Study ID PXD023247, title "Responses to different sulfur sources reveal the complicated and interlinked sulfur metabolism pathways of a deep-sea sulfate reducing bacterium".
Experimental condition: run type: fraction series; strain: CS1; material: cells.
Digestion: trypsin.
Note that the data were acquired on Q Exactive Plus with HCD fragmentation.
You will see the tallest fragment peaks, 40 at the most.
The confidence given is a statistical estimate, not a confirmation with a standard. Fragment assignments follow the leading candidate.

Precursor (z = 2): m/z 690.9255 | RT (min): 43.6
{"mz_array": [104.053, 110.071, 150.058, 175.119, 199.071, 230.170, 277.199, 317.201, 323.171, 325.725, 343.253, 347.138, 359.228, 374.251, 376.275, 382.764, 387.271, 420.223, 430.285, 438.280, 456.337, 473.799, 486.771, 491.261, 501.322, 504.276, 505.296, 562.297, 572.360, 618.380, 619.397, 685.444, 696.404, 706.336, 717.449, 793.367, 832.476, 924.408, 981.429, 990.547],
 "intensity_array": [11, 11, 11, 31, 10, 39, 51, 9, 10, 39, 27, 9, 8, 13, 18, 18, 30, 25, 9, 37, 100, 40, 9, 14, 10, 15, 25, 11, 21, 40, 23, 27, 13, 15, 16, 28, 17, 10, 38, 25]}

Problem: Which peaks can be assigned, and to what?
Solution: cleaved tag at 230.170, y1 at 175.119, y3 at 387.271, b5 at 685.444, b4 at 572.360, y6 at 696.404, b3 at 501.322, b2 at 430.285, b1 at 317.201

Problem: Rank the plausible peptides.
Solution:
  [TMT6plex]-SLAALPPDLVR	99%
Likely interfering peptide: [TMT6plex]-FQIVDTGVGMSSDEISR, charge 3, m/z 690.69; its peaks: y4 at 504.276, b2 at 505.296, b3 at 618.380, y6 at 706.336, b4 at 717.449, y7 at 793.367, b5 at 832.476, y8 at 924.408, y9 at 981.429, b7 at 990.547